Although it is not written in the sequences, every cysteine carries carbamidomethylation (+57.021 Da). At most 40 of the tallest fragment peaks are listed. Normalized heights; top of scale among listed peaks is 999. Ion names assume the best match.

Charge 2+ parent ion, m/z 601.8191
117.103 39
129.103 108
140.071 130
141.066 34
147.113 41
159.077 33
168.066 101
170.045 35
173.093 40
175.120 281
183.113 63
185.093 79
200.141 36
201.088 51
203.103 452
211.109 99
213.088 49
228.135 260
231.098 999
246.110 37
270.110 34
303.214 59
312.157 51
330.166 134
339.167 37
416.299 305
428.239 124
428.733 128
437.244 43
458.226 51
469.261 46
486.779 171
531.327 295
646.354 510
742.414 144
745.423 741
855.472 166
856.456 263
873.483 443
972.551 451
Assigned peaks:
* 175.120 = y1
* 303.214 = y2
* 416.299 = y3
* 531.327 = y4
* 646.354 = y5
* 745.423 = y6
* 873.483 = y7
* 437.244 = y7++
* 972.551 = y8
* 486.779 = y8++
* 231.098 = b2
* 330.166 = b3
* 458.226 = b4
* 855.472 = y7-H2O
* 856.456 = y7-NH3
* 428.239 = y7-H2O++
* 428.733 = y7-NH3++
* 213.088 = b2-H2O
* 312.157 = b3-H2O
* 203.103 = a2
* 200.141 = internal VQ-CO
* 228.135 = internal VQ
Rank 1: TEVQVDDIKR (probable)
PTMs: none; Elemental formula: C50H87N15O19; Monoisotopic mass: 1201.6303 Da; Mass error: -5.5 ppm; Backbone bonds with an ion: 8 of 9; Protein's organism: Homo sapiens; Measured neutral mass: 1201.624 Da; Residues whose order the peaks leave open: T1-E2

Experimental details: The origin of the sample is Homo sapiens. The fragmentation method was HCD.